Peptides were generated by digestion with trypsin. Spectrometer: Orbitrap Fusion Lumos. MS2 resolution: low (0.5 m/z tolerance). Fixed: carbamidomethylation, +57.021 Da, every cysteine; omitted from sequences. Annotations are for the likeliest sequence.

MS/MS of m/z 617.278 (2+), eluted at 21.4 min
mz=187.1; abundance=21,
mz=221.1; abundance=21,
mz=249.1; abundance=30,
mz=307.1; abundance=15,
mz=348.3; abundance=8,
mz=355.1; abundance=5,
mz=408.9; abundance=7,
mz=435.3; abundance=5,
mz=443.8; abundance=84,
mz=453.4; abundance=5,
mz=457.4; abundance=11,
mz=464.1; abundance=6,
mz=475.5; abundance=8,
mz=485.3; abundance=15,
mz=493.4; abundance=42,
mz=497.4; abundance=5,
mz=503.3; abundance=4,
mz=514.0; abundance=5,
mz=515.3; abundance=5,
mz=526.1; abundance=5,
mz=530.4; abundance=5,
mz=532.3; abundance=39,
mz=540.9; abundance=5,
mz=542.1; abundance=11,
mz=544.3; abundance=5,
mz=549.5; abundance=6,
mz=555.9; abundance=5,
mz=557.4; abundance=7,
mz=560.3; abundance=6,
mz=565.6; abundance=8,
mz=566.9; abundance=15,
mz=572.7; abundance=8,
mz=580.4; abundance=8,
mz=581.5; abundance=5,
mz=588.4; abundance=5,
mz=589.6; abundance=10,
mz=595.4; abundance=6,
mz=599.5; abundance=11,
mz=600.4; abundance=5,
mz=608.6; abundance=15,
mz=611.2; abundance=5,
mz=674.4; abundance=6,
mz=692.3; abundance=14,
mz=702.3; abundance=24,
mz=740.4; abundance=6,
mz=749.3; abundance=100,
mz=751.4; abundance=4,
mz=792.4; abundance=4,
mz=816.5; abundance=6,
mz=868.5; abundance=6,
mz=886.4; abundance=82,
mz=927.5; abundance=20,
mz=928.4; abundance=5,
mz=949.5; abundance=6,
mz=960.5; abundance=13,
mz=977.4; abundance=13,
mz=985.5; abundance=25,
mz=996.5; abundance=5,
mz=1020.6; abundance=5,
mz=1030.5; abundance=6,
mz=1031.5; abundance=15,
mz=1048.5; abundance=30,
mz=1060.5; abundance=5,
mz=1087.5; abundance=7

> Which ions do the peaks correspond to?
{"y2": 307.1, "y3": 435.3, "y4": 532.3, "y5": 692.3, "y6": 749.3, "y7": 886.4, "y7 2+": 443.8, "y8": 985.5, "y8 2+": 493.4, "y9 2+": 566.9, "b2": 249.1, "b3": 348.3, "b4": 485.3, "b6": 702.3, "b8": 927.5, "b9": 1087.5, "y4-NH3": 515.3, "a2": 221.1, "a4": 457.4, "prec-H2O 2+": 608.6, "b8 isotope": 928.4}

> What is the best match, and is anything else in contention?
1. TFVHGCPQCK - firm

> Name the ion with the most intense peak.
m/z 749.3 corresponds to y6, i.e. the last 6 residues (GCPQCK), charge 1+.